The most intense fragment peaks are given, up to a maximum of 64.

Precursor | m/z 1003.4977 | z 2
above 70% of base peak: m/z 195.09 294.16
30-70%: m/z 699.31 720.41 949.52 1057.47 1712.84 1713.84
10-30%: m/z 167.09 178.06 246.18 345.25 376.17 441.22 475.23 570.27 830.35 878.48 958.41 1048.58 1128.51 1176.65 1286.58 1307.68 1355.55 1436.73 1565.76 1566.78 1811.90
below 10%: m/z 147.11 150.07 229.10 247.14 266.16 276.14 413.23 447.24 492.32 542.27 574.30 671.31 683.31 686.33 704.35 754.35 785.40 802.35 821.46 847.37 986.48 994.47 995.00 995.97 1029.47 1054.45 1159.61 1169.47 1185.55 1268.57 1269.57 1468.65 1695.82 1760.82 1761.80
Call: GHVFEEMQVAGTPMFVVK
Certainty: 0.99
Chemical formula: C91H140N22O25S2
Monoisotopic mass: 2004.9801 Da
Error: +0.4 ppm
Matched intensity: 87%
Measured neutral mass: 2004.981 Da
Annotated peaks: y1 147.11; a2 167.09; b2 195.09; internal PM 229.10; y2 246.18; internal VF 247.14; a3 266.16; b3-H2O 276.14; b3 294.16; y3 345.25; internal PMF 376.17; a4 413.23; b4 441.22; internal PMFV 475.23; y4 492.32; a5 542.27; b5 570.27; internal PMFVV 574.30; b13-H2O 2+ 683.31; b6 699.31; y6 720.41; a7 802.35; y7 821.46; b7 830.35; y8 878.48; y9 949.52; b8 958.41; y10 1048.58; b9 1057.47; b10 1128.51; y11-NH3 1159.61; y11 1176.65; b12-H2O 1268.57; b12-H2O isotope 1269.57; b12 1286.58; y12 1307.68; y13 1436.73; y14 1565.76; y14 isotope 1566.78; y15-NH3 1695.82; y15 1712.84; y15 isotope 1713.84; b16 1760.82; y16 1811.90

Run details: For digestion, trypsin was used. Note that the instrument was Q Exactive Plus.